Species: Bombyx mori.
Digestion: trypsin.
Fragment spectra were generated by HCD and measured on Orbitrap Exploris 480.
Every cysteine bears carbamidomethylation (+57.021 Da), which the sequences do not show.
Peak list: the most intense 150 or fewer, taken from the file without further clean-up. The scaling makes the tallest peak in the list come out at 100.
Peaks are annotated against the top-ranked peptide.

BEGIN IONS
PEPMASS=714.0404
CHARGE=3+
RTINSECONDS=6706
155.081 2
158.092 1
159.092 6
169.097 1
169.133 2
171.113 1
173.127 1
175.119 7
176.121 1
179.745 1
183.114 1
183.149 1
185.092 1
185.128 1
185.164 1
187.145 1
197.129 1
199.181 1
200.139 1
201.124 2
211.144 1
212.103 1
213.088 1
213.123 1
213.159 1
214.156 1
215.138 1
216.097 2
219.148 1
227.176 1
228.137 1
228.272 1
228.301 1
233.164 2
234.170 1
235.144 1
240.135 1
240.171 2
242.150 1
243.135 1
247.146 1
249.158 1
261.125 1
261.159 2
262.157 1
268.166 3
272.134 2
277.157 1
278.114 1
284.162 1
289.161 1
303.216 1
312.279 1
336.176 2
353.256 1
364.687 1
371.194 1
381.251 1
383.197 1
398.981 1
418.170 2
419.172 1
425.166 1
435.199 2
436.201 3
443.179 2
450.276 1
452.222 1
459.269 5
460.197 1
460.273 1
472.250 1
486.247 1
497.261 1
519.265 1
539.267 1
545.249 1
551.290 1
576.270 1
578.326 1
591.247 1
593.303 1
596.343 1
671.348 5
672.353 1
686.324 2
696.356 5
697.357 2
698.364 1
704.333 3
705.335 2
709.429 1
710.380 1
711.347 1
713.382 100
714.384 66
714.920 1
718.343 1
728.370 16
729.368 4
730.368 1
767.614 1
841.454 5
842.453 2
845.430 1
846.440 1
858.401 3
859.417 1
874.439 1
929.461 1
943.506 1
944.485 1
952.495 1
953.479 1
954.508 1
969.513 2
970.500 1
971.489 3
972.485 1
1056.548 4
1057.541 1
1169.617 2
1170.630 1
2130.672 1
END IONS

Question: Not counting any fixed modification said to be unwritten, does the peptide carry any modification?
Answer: None.

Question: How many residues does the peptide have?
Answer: Peptide length = 20 residues.

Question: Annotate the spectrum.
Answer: 155.08 PG internal, 158.09 y1-NH3, 171.11 GI internal, 173.13 LS-CO internal, 175.12 y1, 176.12 y1 isotope, 183.11 LS-H2O internal, 183.15 LP-CO internal, 199.18 IL-CO internal, 200.14 LN-CO internal, 201.12 LS internal, 211.14 LP internal, 212.10 b2-H2O, 213.09 b2-NH3, 214.16 QL-CO internal, 216.10 SQ internal, 227.18 IL internal, 228.14 LN internal, 242.15 QL internal, 268.17 LPG internal, 272.13 y2-NH3, 289.16 y2, 336.18 y6++, 364.69 y7++, 381.25 LPGI internal, 443.18 b4-NH3, 459.27 y4, 460.20 b4, 460.27 y4 isotope, 591.25 b5, 596.34 PGILSQ internal, 671.35 y6, 672.35 y6 isotope, 686.32 b6-H2O, 704.33 b6, 705.34 b6 isotope, 710.38 y14-NH3++, 711.35 y7-NH3, 728.37 y7, 729.37 y7 isotope, 730.37 y7 2nd isotope, 841.45 y8, 842.45 y8 isotope, 858.40 b8, 952.50 y9-NH3, 953.48 b9-H2O, 969.51 y9, 971.49 b9, 972.49 b9 isotope, 1056.55 y10, 1169.62 y11, 1170.63 y11 isotope

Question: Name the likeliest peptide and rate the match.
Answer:
#1 QTTEMLPGILSQLGPDGLNR | 99%

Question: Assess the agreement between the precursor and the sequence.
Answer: The error is 0.0 ppm relative to the theoretical m/z of 714.0404.

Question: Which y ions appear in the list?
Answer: y1, y2, y4, y6, y7, y8, y9, y10 and y11.

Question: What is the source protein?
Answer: Transcription factor BTF3 (101747148, A0A8R2C9N9), residues 93 to 112.